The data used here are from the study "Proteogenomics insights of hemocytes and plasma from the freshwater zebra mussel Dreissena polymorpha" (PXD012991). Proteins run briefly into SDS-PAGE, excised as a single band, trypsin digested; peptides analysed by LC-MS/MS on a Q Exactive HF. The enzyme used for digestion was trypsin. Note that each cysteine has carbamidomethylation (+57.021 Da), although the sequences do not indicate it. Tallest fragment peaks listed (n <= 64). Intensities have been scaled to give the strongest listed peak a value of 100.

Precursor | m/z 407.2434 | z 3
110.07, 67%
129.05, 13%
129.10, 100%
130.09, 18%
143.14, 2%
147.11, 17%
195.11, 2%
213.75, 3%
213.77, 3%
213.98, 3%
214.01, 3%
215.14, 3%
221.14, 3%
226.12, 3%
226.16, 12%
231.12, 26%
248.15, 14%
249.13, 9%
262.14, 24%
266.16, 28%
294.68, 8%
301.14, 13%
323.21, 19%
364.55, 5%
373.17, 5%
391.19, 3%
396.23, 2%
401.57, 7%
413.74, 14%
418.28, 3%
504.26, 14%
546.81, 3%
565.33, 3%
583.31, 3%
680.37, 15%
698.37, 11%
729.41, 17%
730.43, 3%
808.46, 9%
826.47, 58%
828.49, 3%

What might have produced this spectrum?
KHKPPKLEDK
Estimated probability: 99%

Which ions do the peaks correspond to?
110.07 is imm(H) | 129.10 is y1-H2O+ | 130.09 is y1-NH3+ | 147.11 is y1+ | 195.11 is int PP | 226.16 is int KP | 248.15 is b2-H2O+ | 249.13 is b2-NH3+ | 262.14 is y2+ | 266.16 is b2+ | 294.68 is b5++ | 323.21 is int KPP | 364.55 is y9+++ | 373.17 is y3-H2O+ | 391.19 is y3+ | 401.57 is parent-NH3+++ | 413.74 is y7++ | 504.26 is y4+ | 565.33 is int PPKLE | 583.31 is int PKLED | 729.41 is y6+ | 808.46 is y7-H2O+ | 826.47 is y7+